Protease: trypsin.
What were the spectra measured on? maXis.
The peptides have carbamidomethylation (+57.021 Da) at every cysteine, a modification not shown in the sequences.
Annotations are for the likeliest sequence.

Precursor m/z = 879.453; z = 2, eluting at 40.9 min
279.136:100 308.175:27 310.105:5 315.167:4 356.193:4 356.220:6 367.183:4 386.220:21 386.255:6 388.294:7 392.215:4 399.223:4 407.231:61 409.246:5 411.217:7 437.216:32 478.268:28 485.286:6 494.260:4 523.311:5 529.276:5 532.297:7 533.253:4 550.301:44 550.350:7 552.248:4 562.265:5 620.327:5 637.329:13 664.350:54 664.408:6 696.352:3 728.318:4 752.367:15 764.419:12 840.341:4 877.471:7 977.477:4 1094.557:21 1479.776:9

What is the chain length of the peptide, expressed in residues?
Length: 16 residues.

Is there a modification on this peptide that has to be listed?
No, nothing to report.

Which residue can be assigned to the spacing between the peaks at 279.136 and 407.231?
The interval measures 128.095 and matches lysine (K), residue mass 128.095.

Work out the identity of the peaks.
{"279.136": "y_2 +PY", "407.231": "y_3 +K", "478.268": "y_4 +A", "664.350": "y_5 +W", "308.175": "b_3 +IGH", "437.216": "b_4 +E", "550.301": "b_5 +L", "637.329": "b_6 +S", "752.367": "b_7 +D", "1094.557": "b_11", "1479.776": "b_14 +WAK", "532.297": "b_5-H2O", "977.477": "b_10-H2O", "386.220": "WAK internal"}

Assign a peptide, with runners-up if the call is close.
IGHELSDGSVVWAKPY (confident, 99%)

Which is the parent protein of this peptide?
Purple acid phosphatase (F2D8A5), residues 263 to 278 (other genes whose proteins hold it: 2).